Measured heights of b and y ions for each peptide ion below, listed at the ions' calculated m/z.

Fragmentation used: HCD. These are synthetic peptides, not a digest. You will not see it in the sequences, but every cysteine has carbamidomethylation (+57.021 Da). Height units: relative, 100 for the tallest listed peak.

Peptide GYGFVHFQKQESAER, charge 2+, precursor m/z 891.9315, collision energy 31
175.1190 : 34 y1
221.0921 : 6 b2
278.1135 : 20 b3
375.1987 : 7 y3
425.1819 : 14 b4
462.2307 : 23 y4
524.2504 : 7 b5
561.7805 : 7 y9++
591.2733 : 13 y5
630.3100 : 99 y10++
661.3093 : 37 b6
661.3198 : 37 b11++
679.8442 : 36 y11++
719.3318 : 21 y6
753.3784 : 14 y12++
781.8892 : 34 y13++
808.3777 : 29 b7
847.4268 : 43 y7
936.4363 : 12 b8
975.4854 : 53 y8
1064.5312 : 7 b9
1122.5538 : 100 y9
1259.6127 : 79 y10
1358.6812 : 15 y11
1608.7441 : 9 b14

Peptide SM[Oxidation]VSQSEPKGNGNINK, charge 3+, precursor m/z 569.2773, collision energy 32
131.0815 : 1 y2++
147.1128 : 9 y1
235.0747 : 66 b2
261.1557 : 18 y2
334.1431 : 11 b3
374.2398 : 4 y3
421.1751 : 3 b4
422.7354 : 1 y8++
471.2618 : 30 y9++
545.3042 : 2 y5
579.2991 : 12 y11++
636.2657 : 2 b6
643.3284 : 11 y12++
659.3471 : 1 y6
666.7961 : 1 b13++
686.8444 : 79 y13++
716.3686 : 15 y7
736.3786 : 100 y14++
809.8963 : 2 y15++
844.4636 : 3 y8
941.5163 : 29 y9
1070.5588 : 2 y10
1157.5909 : 8 y11

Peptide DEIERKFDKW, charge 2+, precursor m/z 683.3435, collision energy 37
205.0972 : 17 y1
245.0768 : 49 b2
333.1921 : 22 y2
459.7376 : 8 b7++
517.2511 : 13 b8++
581.2986 : 41 b9++
625.8300 : 10 y9++
643.3046 : 9 b5
771.3995 : 28 b6
879.4835 : 5 y6
918.4680 : 28 b7
1008.5261 : 15 y7
1033.4949 : 100 b8
1121.6102 : 9 y8
1161.5898 : 14 b9

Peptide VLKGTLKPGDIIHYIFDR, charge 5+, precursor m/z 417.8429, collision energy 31
175.1190 : 46 y1
290.1459 : 26 y2
425.7140 : 48 y6++
437.2143 : 83 y3
449.2348 : 42 y11+++
550.2984 : 72 y4
582.3176 : 27 y15+++
624.8222 : 25 y10++
625.0159 : 18 y16+++
673.3486 : 100 y11++
713.3617 : 89 y5
737.3961 : 11 y12++
850.4206 : 39 y6
963.5047 : 12 y7

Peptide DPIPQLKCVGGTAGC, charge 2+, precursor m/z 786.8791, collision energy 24
179.0485 : 16 y1
213.0870 : 15 b2
236.0699 : 22 y2
307.1071 : 13 y3
326.1711 : 31 b3
408.1548 : 3 y4
423.2238 : 1 b4
465.1762 : 3 y5
522.1977 : 9 y6
551.2824 : 2 b5
575.7708 : 1 y11++
583.3054 : 1 b11++
621.2661 : 2 y7
624.2972 : 100 y12++
633.8292 : 3 b12++
664.3665 : 5 b6
669.3477 : 6 b13++
680.8392 : 14 y13++
697.8585 : 5 b14++
729.3656 : 2 y14++
781.2968 : 2 y8
792.4614 : 1 b7
909.3917 : 5 y9
952.4921 : 1 b8
1022.4758 : 4 y10
1051.5604 : 7 b9
1108.5819 : 3 b10
1150.5343 : 2 y11
1165.6034 : 2 b11
1247.5872 : 50 y12
1266.6511 : 5 b12
1337.6882 : 5 b13
1360.6711 : 1 y13
1394.7097 : 3 b14

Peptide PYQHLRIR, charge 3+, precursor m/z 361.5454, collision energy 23
175.1190 : 3 y1
222.6557 : 1 y3++
261.1234 : 3 b2
279.1977 : 1 y4++
288.2030 : 1 y2
347.7272 : 5 y5++
389.1819 : 1 b3
398.2166 : 1 b6++
411.7565 : 34 y6++
444.3041 : 1 y3
454.7587 : 1 b7++
493.2881 : 100 y7++
526.2408 : 1 b4
557.3882 : 1 y4
694.4471 : 1 y5

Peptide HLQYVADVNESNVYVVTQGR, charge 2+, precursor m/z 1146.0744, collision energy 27
251.1503 : 86 b2
379.2088 : 58 b3
461.2467 : 44 y4
542.2722 : 27 b4
641.3406 : 76 b5
659.3835 : 30 y6
712.3777 : 57 b6
822.4468 : 32 y7
827.4046 : 100 b7
926.4730 : 54 b8
1122.5902 : 32 y10
1365.6757 : 53 y12
1464.7441 : 51 y13
1579.7711 : 32 y14
1650.8082 : 81 y15
1912.9399 : 53 y17

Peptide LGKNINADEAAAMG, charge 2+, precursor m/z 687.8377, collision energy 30
171.1128 : 3 b2
207.0798 : 100 y2
278.1169 : 17 y3
299.2078 : 5 b3
349.1540 : 6 y4
413.2507 : 33 b4
413.7245 : 11 b8++
478.2458 : 36 b9++
513.7643 : 88 b10++
526.3348 : 20 b5
549.2829 : 38 b11++
584.8015 : 10 b12++
640.3777 : 13 b6
711.4148 : 17 b7
826.4418 : 16 b8
955.4843 : 11 b9
1026.5215 : 17 b10
1097.5586 : 32 b11
1168.5957 : 74 b12

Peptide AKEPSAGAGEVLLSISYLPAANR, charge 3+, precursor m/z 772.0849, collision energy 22
175.1190 : 2 y1
200.1394 : 1 b2
264.6481 : 7 y5++
289.1619 : 2 y2
321.1901 : 2 y6++
360.1990 : 1 y3
431.2361 : 2 y4
449.7169 : 4 b10++
499.2511 : 8 b11++
502.7798 : 2 y9++
528.2889 : 100 y5
546.2958 : 4 y10++
555.7931 : 16 b12++
584.3038 : 2 b6
602.8379 : 2 y11++
612.3351 : 19 b13++
641.3729 : 34 y6
655.8512 : 19 b14++
659.3799 : 3 y12++
712.3932 : 16 b15++
755.9092 : 25 b16++
804.4363 : 44 y7
837.4409 : 13 b17++
891.4683 : 73 y8
893.9829 : 22 b18++
898.4265 : 4 b10
997.4949 : 6 b11
1004.5524 : 14 y9
1091.5844 : 18 y10
1110.5790 : 6 b12
1204.6685 : 5 y11
1223.6631 : 4 b13
1310.6951 : 2 b14

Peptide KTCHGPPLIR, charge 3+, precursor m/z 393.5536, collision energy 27
175.1190 : 36 y1
249.6736 : 6 y4++
264.1234 : 9 b4++
288.2030 : 6 y2
292.6341 : 15 b5++
298.2000 : 28 y5++
341.1605 : 9 b6++
395.2401 : 16 y7++
401.2871 : 10 y3
475.2555 : 12 y8++
498.3398 : 100 y4
525.7793 : 30 y9++
527.2395 : 7 b4
584.2609 : 16 b5
595.3926 : 27 y5
652.4141 : 28 y6